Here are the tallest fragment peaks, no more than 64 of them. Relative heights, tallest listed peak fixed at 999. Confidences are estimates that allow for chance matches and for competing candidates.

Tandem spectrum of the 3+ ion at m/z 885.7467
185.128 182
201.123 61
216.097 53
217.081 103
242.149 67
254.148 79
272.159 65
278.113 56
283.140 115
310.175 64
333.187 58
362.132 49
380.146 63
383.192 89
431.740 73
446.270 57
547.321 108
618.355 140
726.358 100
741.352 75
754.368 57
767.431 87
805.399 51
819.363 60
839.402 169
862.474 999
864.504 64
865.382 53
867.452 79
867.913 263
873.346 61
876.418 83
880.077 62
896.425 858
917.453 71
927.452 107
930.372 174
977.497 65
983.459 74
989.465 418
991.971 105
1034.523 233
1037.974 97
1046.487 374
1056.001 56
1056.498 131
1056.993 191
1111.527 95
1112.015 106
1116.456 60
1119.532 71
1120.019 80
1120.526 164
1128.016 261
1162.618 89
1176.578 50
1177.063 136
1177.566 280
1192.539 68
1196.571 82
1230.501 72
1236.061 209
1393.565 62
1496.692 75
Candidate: LASEYNWGGPESSDKGDPFATLSAR, 0.99
Calculated mass: 2654.2249 Da; Mass error: -2.5 ppm; Backbone bonds with an ion: 17 of 24; Source protein: N-terminal kinase-like protein (SCYL1, Q96KG9); Position in protein: 721-745; Taxon: Homo sapiens; Precursor neutral mass: 2654.218 Da; Order taken from the database: L1-A2, P10-E11, S12-D14, P18-F19, S23-R25
Peaks accounted for: 185.128 is b2; 201.123 is int. LS; 217.081 is int. SE; 254.148 is b3-18; 272.159 is b3; 278.113 is int. YN; 333.187 is y3; 362.132 is int. SEY-18; 380.146 is int. SEY; 383.192 is b4-18; 431.740 is y8^2; 446.270 is y4; 547.321 is y5; 618.355 is y6; 726.358 is y14^2; 839.402 is y16^2; 862.474 is y8; 867.913 is y17^2; 880.077 is precursor-17^3; 896.425 is y18^2; 977.497 is y9; 989.465 is y19^2; 1034.523 is y10; 1037.974 is y20-17^2; 1046.487 is y20^2; 1128.016 is y21^2; 1162.618 is y11; 1192.539 is y22^2; 1236.061 is y23^2

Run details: The sample was sourced from Homo sapiens. Experimental condition: material: glioblastoma cell line cells. Frag. method: HCD.